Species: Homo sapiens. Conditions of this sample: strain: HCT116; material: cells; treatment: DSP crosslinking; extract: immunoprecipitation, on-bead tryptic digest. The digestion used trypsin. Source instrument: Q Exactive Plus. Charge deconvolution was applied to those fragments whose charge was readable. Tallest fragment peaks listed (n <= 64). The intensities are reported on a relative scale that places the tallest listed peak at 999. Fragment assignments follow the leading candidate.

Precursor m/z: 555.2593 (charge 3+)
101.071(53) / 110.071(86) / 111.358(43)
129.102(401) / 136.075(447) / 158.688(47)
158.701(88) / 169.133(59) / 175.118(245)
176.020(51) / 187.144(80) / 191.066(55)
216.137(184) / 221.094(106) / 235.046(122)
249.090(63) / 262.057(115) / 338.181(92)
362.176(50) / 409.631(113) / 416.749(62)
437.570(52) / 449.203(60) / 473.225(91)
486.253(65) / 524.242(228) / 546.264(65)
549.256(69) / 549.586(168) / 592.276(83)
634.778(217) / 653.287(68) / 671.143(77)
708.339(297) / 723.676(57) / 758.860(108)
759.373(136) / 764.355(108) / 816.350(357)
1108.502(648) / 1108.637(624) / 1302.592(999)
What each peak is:
mz,ion
175.12,y1 +R
338.18,y2 +Y
524.24,y4 +GE
653.29,y5 +E
816.35,y6 +Y
1302.59,y10
708.34,y11^2+ +I
758.86,y12^2+ +T
249.09,b2 +M[Oxidation]T
362.18,b3 +I
221.09,a2
549.26,p-H2O^3+
549.59,p-NH3^3+
101.07,Imm-Q
136.08,Imm-Y
Call: M[Oxidation]TITEQKYEGEYR
Probability correct: 99%
PTMs: oxidation on M1
Elemental formula: C71H110N18O26S
Precursor mass error: +0.1 ppm
Matched intensity: 47%
Backbone bonds with an ion: 8 of 12
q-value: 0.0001
Protein: ATP-binding cassette sub-family D member 3 (ABCD3, P28288)
Protein's organism: Homo sapiens
Stretches of unproven order: T4-K7, G10-E11